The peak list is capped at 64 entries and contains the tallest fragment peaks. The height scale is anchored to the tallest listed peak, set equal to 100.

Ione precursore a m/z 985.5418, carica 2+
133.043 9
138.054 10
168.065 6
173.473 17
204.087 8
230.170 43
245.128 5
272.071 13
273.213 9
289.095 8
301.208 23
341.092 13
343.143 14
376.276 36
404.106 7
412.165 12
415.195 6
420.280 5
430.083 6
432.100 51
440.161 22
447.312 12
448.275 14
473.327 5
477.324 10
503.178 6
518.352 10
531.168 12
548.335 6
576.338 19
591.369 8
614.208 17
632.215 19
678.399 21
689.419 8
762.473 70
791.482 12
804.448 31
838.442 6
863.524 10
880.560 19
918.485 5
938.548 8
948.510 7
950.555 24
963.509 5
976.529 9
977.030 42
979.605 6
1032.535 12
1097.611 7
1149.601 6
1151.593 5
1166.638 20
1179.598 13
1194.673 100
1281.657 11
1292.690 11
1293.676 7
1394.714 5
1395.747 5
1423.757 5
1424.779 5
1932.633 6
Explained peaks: 376.28 y1 | 477.32 y2 | 591.37 y3 | 678.40 y4 | 791.48 y5 | 938.55 y6 | 1166.64 y8 | 1281.66 y9 | 301.21 b1 | 448.28 b2 | 576.34 b3 | 689.42 b4 | 804.45 b5 | 918.49 b6 | 1032.54 b7 | 1179.60 b8 | 1292.69 b9 | 1149.60 y8-NH3 | 273.21 a1 | 420.28 a2 | 548.34 a3 | 976.53 p-H2O^2 | 977.03 p-NH3^2 | 230.17 tag ion
Peptide: [+229.1629]-AFQLDNNFLSNTK[+229.1629] (prob. 0.99)
Monoisotopic mass: 1969.0675 Da
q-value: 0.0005
Taxon: Chlamydomonas reinhardtii
Neutral mass: 1969.069 Da
Order not fixed by the main ion series: none

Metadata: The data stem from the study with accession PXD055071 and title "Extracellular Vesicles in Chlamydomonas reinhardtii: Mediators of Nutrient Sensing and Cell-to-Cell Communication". Derived from Chlamydomonas reinhardtii. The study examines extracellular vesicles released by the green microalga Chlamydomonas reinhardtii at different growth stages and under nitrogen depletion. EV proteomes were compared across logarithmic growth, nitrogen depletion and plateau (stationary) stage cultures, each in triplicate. The sample: material: extracellular vesicles from culture medium. Cleaved with trypsin. The instrument was Orbitrap Fusion, and the fragmentation method was HCD.